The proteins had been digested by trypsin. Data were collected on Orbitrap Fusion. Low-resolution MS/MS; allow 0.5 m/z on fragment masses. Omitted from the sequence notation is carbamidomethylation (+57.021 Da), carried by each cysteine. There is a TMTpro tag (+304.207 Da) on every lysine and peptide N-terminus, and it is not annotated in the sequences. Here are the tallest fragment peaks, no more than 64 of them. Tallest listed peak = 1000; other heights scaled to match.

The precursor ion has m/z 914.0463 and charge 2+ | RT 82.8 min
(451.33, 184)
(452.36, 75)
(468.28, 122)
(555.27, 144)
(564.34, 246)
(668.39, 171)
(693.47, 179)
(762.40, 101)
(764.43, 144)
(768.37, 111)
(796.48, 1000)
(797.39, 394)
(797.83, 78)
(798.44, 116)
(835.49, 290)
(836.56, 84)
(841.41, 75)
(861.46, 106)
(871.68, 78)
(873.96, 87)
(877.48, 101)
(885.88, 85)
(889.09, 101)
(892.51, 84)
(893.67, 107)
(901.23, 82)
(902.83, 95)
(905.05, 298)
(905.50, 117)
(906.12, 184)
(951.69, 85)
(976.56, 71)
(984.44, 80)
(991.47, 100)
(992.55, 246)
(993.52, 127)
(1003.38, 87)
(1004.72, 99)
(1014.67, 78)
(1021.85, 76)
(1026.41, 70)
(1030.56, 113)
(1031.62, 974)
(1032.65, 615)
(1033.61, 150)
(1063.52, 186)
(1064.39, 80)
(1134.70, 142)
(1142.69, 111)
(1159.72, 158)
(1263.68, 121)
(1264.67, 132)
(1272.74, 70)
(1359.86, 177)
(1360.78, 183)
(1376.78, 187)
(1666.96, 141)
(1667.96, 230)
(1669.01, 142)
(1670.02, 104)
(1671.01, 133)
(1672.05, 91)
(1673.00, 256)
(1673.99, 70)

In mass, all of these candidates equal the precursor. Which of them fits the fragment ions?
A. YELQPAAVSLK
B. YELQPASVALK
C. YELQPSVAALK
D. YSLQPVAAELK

Answer: D, YSLQPVAAELK. Looking at matched b and y ions, we get 7 for A, 7 for B, 7 for C and 19 for D.

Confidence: very high, 99%
Peak assignments:
796.48 b(4)
1031.62 y(7)
1032.65 y(7) isotope
797.39 b(4) isotope
905.05 parent-H2O++
835.49 y(5)
564.34 y(2)
992.55 b(6)
1376.78 b(10)
1063.52 b(7)
451.33 y(1)
1360.78 y(10) isotope
693.47 y(3)
1359.86 y(10)
668.39 b(3)
1159.72 y(8)
764.43 y(4)
555.27 b(2)
1134.70 b(8)
993.52 b(6) isotope
468.28 b(1)
1263.68 b(9)
768.37 a(4)
1142.69 y(8)-NH3
836.56 y(5) isotope
1064.39 b(7) isotope
1014.67 y(7)-NH3
452.36 y(1) isotope
1272.74 y(9)